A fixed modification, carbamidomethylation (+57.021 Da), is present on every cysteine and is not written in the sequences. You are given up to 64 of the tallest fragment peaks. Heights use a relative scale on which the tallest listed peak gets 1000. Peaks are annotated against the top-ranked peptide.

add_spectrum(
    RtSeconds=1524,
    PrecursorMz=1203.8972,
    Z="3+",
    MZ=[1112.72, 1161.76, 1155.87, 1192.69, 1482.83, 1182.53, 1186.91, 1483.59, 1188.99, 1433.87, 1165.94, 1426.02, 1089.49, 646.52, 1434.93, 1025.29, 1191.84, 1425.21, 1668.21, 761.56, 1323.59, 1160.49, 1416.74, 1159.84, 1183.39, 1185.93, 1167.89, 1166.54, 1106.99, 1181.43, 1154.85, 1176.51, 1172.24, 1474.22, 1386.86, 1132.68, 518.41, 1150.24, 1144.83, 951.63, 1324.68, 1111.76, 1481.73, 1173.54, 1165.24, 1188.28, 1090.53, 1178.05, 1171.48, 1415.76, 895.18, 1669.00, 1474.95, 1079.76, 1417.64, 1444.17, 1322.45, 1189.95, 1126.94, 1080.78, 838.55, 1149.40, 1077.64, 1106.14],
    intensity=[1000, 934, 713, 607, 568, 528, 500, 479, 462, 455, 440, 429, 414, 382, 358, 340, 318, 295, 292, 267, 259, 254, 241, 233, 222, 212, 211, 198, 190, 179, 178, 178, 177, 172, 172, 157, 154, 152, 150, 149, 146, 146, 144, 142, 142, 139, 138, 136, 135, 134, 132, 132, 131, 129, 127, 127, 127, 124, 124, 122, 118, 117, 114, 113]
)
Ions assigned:
646.52	y5
761.56	y6 +D
1077.64	y9 +NSD
1433.87	y13
1386.86	y24++
1165.94	y30+++
838.55	b7
951.63	b8 +L
1079.76	b9 +Q
1025.29	b17++
1089.49	b18++ +K
1173.54	b20++ +PA
1425.21	b25++
1482.83	b26++ +D
1668.21	b29++ +VRD
1415.76	y13-H2O
1192.69	b10-H2O
1434.93	y13 M+1
Candidate: DVMQNHLLQMLCLVAMEKPASTNSDDVRDEK with a sodium ion in place of a proton (+21.982 Da) (unlocalised)
Estimated probability: 0.40
Close rivals: none

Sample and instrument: The sample under study is from Homo sapiens. Conditions of this sample: strain: HEK293T; material: Flag-immunopurified G6PD from cells; genotype: G6PD site-specific acetyl-lysine K403; extract: in-gel trypsin digest of G6PD band. Protease used: trypsin. Peptides were fragmented with CID and the spectra were recorded on LTQ Orbitrap. Fragment masses are of low resolution, good to about 0.5 m/z.